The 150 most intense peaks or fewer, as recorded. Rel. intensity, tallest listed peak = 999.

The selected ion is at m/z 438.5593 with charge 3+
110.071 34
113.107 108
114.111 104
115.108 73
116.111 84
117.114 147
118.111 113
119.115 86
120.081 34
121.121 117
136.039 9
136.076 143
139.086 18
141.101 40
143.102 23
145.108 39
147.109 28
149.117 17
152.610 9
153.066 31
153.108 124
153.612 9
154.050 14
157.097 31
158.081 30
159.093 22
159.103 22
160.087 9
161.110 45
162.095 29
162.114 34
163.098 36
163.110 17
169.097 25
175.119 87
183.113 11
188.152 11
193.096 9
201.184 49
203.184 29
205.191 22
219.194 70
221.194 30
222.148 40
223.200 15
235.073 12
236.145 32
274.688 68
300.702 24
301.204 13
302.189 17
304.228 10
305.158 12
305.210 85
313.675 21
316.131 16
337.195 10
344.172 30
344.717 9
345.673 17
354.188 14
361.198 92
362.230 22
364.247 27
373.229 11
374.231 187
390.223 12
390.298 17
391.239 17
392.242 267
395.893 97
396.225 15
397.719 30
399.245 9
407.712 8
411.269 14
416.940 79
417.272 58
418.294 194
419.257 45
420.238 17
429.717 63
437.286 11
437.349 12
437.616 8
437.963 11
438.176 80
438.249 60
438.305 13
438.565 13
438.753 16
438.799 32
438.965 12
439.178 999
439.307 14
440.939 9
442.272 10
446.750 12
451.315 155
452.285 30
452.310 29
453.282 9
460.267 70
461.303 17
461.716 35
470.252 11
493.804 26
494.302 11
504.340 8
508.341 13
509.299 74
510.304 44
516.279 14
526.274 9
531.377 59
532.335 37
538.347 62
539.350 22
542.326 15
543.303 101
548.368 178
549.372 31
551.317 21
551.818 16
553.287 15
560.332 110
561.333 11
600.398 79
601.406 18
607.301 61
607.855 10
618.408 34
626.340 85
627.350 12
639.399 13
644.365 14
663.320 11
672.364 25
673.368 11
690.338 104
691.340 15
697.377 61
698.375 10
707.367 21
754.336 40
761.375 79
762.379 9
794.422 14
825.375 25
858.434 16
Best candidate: [iTRAQ8plex]-SPAM[Oxidation]M[Oxidation]VWR (confidence 0.99)
Modified residues: an iTRAQ 8-plex tag on the N-terminus, oxidation on M4 and oxidation on M5
Calculated mass: 1312.6575 Da
Error: -1.1 ppm
Explained intensity: 32%
Precursor neutral mass: 1312.656 Da
Assigned peaks: 175.119 [y1], 361.198 [y2], 460.267 [y3], 607.301 [y4], 754.336 [y5], 825.375 [y6], 461.716 [y7^2], 392.242 [b1], 560.332 [b3], 707.367 [b4], 344.172 [y2-NH3], 543.303 [y4-CH4SO], 690.338 [y5-CH4SO], 761.375 [y6-CH4SO], 429.717 [y7-CH4SO^2], 542.326 [b3-H2O], 364.247 [a1], 461.303 [a2], 532.335 [a3], 316.131 [internal PAM[Oxidation]], 159.093 [W immonium], 305.210 [tag ion], 113.107 [tag reporter], 114.111 [tag reporter], 115.108 [tag reporter], 116.111 [tag reporter], 117.114 [tag reporter], 118.111 [tag reporter], 119.115 [tag reporter], 121.121 [tag reporter], 561.333 [b3 13C], 691.340 [y5-CH4SO 13C], 762.379 [y6-CH4SO 13C]

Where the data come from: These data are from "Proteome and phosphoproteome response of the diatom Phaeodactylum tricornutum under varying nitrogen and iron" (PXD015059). Sample organism: Phaeodactylum tricornutum. Experimental condition: material: cells. Digestion: trypsin. Note that the instrument was LTQ Orbitrap Velos.